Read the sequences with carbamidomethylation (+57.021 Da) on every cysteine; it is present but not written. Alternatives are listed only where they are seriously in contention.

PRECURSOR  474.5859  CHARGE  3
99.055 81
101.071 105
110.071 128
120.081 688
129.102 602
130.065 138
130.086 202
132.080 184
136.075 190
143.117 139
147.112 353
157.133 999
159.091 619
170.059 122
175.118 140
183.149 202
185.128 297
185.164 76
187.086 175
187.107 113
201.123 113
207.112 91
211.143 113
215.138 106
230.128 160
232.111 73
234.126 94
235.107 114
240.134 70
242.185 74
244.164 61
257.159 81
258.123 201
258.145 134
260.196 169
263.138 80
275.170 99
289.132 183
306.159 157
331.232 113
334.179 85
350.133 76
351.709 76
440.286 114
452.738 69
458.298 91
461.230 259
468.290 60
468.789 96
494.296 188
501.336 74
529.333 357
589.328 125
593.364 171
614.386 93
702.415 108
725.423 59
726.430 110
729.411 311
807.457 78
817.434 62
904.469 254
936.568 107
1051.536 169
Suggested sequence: LAWFSDLKGEQK
Est. probability: 99%
Runners-up: -
Mods: none
Matched intensity: 55%
Bonds covered: 9 of 11
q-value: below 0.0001
Protein match: Tryptophan-rich sensory protein (PTTT1_LOCUS48176, A0A8J9SI43)
Peak assignments: 101.07: Imm-Q, 120.08: Imm-F, 129.10: y1-H2O, 130.09: y1-NH3, 147.11: y1, 157.13: a2, 159.09: Imm-W, 185.13: b2, 207.11: internal-FS-CO, 230.13: internal-AW-CO, 235.11: internal-FS, 242.19: internal-LK, 257.16: y2-H2O, 258.12: internal-AW, 258.15: y2-NH3, 275.17: y2, 350.13: internal-FSD, 351.71: y6++, 452.74: y8++, 461.23: y4, 589.33: y5, 702.42: y6, 817.43: y7, 904.47: y8, 1051.54: y9

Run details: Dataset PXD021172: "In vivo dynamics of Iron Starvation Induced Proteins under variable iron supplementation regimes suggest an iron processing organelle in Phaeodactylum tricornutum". The sample was taken from Phaeodactylum tricornutum. The sample: material: cells. Digestion of the proteins employed trypsin. Run on Q Exactive Plus.